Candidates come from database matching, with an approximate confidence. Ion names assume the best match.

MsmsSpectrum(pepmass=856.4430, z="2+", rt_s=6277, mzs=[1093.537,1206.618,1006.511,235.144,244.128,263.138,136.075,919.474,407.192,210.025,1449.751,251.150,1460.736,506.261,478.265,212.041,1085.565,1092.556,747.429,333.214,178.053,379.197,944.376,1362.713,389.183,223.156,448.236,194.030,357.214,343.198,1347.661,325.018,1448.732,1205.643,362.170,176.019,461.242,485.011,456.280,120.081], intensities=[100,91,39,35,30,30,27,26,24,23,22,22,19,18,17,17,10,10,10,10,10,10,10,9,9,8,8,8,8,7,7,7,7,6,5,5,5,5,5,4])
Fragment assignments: {"y3 +SVK": 333.214, "y4 +N[Deamidated]": 448.236, "y7 +SVL": 747.429, "y9 +GD": 919.474, "y10 +S": 1006.511, "y11 +S": 1093.537, "y12 +L": 1206.618, "y14 +GV": 1362.713, "y15 +S": 1449.751, "b2 +VY": 263.138, "b4 +SG": 407.192, "b5 +V": 506.261, "b4-18": 389.183, "a2": 235.144, "a4": 379.197, "a5": 478.265, "int SGV": 244.128, "int SGVL": 357.214, "immonium Y": 136.075}
Hits:
#1 VYSGVLSSGDSVLN[Deamidated]SVK, 98%
Calculated monoisotopic mass: 1710.8676 Da | Cleavages seen: 10 of 16 | Protein match: Elongation factor G 1 (fusA, Q9HWD2) | Protein positions: 338-354 | Species: Pseudomonas aeruginosa

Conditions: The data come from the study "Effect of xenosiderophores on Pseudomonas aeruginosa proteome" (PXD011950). The sample material stems from Pseudomonas aeruginosa PAO1. Conditions of this sample: strain: PAO1; material: cell lysate; medium: iron-starvation medium. Digestion of the proteins employed trypsin. The peptides were measured on Q Exactive.